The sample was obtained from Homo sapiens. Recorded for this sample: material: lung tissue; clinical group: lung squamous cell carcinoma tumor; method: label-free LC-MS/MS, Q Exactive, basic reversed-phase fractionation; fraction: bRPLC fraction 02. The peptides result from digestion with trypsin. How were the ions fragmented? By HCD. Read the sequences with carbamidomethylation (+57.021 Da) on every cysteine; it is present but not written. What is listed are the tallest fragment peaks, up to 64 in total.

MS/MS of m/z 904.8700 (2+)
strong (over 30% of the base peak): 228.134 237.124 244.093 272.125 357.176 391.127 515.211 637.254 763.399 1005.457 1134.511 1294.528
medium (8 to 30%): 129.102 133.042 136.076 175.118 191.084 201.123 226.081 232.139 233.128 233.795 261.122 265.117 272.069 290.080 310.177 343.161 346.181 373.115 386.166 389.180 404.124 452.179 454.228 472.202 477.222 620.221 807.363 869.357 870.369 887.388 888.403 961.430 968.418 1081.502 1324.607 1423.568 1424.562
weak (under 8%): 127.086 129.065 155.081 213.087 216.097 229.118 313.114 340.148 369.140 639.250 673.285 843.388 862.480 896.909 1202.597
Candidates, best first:
- (+43.01)-DINECETPGICMNGR (prob. 0.99)
Chemical formula: C69H113N23O28S3 | Organism: Homo sapiens | Neutral mass: 1807.725 Da | Order taken from the database: D1-I2, T7-P8, G9-I10
Fragment matches: 175.12 [y1+], 232.14 [y2+], 346.18 [y3+], 477.22 [y4+], 637.25 [y5+], 807.36 [y7+], 1005.46 [y9+], 1134.51 [y10+], 1294.53 [y11+], 1423.57 [y12+], 272.13 [b2+], 386.17 [b3+], 515.21 [b4+], 620.22 [y5-NH3+], 887.39 [y8-NH3+], 639.25 [y11-NH3++], 369.14 [b3-NH3+], 357.18 [internal-INE], 373.12 [internal-CET-H2O], 391.13 [internal-CET], 404.12 [internal-NEC], 133.04 [imm(C(cam))], 1424.56 [y12+ isotope]